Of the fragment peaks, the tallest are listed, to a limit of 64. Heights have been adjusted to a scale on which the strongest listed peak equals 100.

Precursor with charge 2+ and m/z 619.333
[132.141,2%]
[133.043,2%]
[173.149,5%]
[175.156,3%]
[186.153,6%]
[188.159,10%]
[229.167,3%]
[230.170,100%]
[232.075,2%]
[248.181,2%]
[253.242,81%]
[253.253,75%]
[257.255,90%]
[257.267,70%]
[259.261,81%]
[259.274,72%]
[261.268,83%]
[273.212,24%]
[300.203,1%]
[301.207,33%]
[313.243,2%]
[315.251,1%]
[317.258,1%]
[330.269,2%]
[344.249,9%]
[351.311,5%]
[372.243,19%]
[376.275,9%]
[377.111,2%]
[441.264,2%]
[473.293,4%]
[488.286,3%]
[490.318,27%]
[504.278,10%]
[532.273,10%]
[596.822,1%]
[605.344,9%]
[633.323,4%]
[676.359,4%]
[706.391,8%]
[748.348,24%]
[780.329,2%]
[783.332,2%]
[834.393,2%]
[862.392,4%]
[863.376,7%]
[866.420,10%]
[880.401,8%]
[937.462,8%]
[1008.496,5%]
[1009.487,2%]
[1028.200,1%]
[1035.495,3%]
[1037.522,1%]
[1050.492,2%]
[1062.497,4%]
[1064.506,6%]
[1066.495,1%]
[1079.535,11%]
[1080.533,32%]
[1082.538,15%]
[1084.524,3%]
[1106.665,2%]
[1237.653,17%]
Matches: {"[TMT6plex]-AAC[Carbamidomethyl]TDNK[TMT6plex]": "very high"}
Chemical formula: C45[13C]8H90N12[15N]2O17S
Calculated monoisotopic mass: 1236.6538 Da
Bonds covered: 6 of 6
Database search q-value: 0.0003
Precursor neutral mass: 1236.651 Da
Matched peaks:
230.170  tag ion
301.207  b1
490.318  y2
748.348  b5
273.212  a1
372.243  b2
1237.653  p
532.273  b3
504.278  a3
866.420  y5
344.249  a2
376.275  y1
605.344  y3
706.391  y4
937.462  y6
862.392  b6
633.323  b4
473.293  y2-NH3
133.043  Imm-C(cam)
377.111  internal-C[Carbamidomethyl]TD
834.393  a6

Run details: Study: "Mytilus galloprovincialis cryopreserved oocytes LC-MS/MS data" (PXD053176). Sampled organism(s): Mytilus galloprovincialis. Sample details: material: oocytes; multiplexed conditions: seawater control, DMSO 1.5 M, ethylene glycol 1.5 M, each cryoprotectant with flash freezing or monitored slow freezing; fraction: 3. Enzyme used for proteolysis: trypsin. What were the spectra measured on? LTQ Orbitrap Elite.